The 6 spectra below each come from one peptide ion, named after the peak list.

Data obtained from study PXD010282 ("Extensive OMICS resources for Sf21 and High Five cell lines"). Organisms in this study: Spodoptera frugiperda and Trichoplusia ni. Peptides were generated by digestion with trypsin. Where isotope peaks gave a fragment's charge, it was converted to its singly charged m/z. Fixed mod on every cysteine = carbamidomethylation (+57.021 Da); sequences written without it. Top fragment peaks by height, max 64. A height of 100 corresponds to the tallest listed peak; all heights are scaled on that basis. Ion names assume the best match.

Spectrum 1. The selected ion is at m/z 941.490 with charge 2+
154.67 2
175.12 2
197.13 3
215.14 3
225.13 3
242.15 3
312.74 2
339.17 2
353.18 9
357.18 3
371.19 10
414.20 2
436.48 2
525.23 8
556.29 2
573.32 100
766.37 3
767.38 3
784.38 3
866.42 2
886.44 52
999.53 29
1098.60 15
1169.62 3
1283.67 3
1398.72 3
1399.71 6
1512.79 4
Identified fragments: y1 = 175.12, a2 = 215.14, b2-H2O = 225.13, internal-IQ = 242.15, b3-H2O = 353.18, internal-QLD = 357.18, b3 = 371.19, internal-LDNA = 414.20, y5-NH3 = 556.29, y5 = 573.32, b7-H2O = 766.37, b7 = 784.38, b8-NH3 = 866.42, y8 = 886.44, y9 = 999.53, y10 = 1098.60, y11 = 1169.62, y12 = 1283.67, y13 = 1398.72
ID: EIQLDNAVLPTDPGMIR
ID confidence: very high, 99%
Chemical formula: C81H136N22O27S | Intensity explained: 89% | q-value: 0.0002 | Observed mass: 1880.965 Da

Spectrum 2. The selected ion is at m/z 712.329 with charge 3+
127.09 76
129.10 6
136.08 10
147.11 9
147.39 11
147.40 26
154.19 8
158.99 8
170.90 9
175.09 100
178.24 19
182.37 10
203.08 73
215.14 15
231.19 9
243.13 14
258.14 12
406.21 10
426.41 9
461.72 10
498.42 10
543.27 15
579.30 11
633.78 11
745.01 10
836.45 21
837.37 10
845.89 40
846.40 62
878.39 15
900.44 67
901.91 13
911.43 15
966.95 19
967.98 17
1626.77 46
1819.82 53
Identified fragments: y1-H2O = 129.10, imm Y = 136.08, y1 = 147.11, a2 = 175.09, b2 = 203.08, internal-IE-CO = 215.14, internal-IE = 243.13, y2-NH3 = 258.14, y3 = 406.21, y4 = 543.27, y14-NH3^2+ = 837.37, y14^2+ = 845.89, y14^2+ iso1 = 846.40, y7 = 900.44, y16^2+ = 966.95, y14-CH4SO = 1626.77, y15 = 1819.82
ID: AMIESSYSTHQPLM[Oxidation]HMQK
ID confidence: high, 90%
Chemical formula: C90H143N25O29S3 | Intensity explained: 64% | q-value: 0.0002 | Observed mass: 2133.965 Da

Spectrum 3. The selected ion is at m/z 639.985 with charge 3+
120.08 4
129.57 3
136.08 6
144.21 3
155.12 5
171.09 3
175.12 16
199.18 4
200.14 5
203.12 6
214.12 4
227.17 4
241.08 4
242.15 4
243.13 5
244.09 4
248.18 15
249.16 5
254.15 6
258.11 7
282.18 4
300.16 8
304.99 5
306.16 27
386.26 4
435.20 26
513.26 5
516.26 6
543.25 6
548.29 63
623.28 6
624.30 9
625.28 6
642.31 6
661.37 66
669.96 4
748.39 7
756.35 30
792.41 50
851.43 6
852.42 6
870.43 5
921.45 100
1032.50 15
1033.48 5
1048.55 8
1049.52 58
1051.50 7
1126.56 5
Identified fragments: y1 = 175.12, internal-LL-CO = 199.18, internal-NV = 214.12, internal-LL = 227.17, internal-IQ = 242.15, internal-IE = 243.13, internal-EN = 244.09, internal-QE = 258.11, b3 = 300.16, y2 = 306.16, y3 = 435.20, y8-H2O^2+ = 516.26, b5 = 543.25, y4 = 548.29, b6-H2O = 624.30, b6-NH3 = 625.28, b6 = 642.31, y5 = 661.37, b7 = 756.35, y6 = 792.41, b8-H2O = 851.43, b8-NH3 = 852.42, y7 = 921.45, y8-NH3 = 1032.50, y8 = 1049.52
ID: EGIENVNIQEMLLEMR
ID confidence: very high, 99%
Chemical formula: C80H136N22O28S2 | Intensity explained: 80% | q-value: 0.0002 | Organism: Trichoplusia ni | Observed mass: 1916.933 Da

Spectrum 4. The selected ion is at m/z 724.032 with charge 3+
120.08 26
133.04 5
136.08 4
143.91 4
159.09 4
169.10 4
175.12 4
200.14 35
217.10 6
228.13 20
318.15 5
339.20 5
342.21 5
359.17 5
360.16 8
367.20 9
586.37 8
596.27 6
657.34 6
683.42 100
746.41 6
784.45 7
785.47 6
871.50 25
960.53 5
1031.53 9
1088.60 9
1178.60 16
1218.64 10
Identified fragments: imm F = 120.08, imm C(cam) = 133.04, y1 = 175.12, b2-H2O = 217.10, b3-H2O = 318.15, internal-PGIA = 339.20, y7^2+ = 342.21, y6 = 586.37, y7 = 683.42, y9 = 871.50, y10 = 1031.53, y11 = 1178.60
ID: FSTPGANFGIFCSTPGIAVAR
ID confidence: high, 90%
Chemical formula: C98H148N26O28S | Intensity explained: 59% | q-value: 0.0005 | Organism: Trichoplusia ni | Observed mass: 2169.074 Da

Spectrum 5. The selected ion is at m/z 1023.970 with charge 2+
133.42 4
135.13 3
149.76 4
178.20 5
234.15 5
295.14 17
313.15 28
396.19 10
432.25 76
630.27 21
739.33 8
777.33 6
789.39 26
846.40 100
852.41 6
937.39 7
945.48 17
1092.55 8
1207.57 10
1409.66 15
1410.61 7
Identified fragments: y2 = 234.15, internal-PSQ-H2O = 295.14, internal-PSQ = 313.15, y4 = 432.25, internal-PSQTTD = 630.27, b7 = 739.33, y7 = 789.39, y8 = 846.40, b9-H2O = 937.39, y9 = 945.48, y10 = 1092.55, y11 = 1207.57, y13 = 1409.66
ID: [Gln->pyro-Glu]-QDVPSQTTDFVGPMEPTSK
ID confidence: very high, 99%
Chemical formula: C88H135N21O33S | Intensity explained: 88% | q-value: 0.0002 | Organism: Trichoplusia ni | Observed mass: 2045.925 Da

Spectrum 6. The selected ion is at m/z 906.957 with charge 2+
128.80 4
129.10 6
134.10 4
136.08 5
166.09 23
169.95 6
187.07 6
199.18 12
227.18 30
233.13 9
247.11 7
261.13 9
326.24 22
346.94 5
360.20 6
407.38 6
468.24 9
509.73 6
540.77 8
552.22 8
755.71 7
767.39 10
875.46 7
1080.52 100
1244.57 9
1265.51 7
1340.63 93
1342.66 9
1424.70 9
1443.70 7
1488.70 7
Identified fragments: y1-H2O = 129.10, imm Y = 136.08, internal-EG = 187.07, a2 = 199.18, b2 = 227.18, internal-VM[Oxidation] = 247.11, b3 = 326.24, internal-IVM[Oxidation] = 360.20, y4 = 468.24, y10^2+ = 540.77, y7 = 767.39, y10 = 1080.52, y12 = 1340.63
ID: IIVM[Oxidation]PYPSEGLESAYK
ID confidence: high, 90%
Chemical formula: C83H129N17O26S | Intensity explained: 69% | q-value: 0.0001 | Observed mass: 1811.899 Da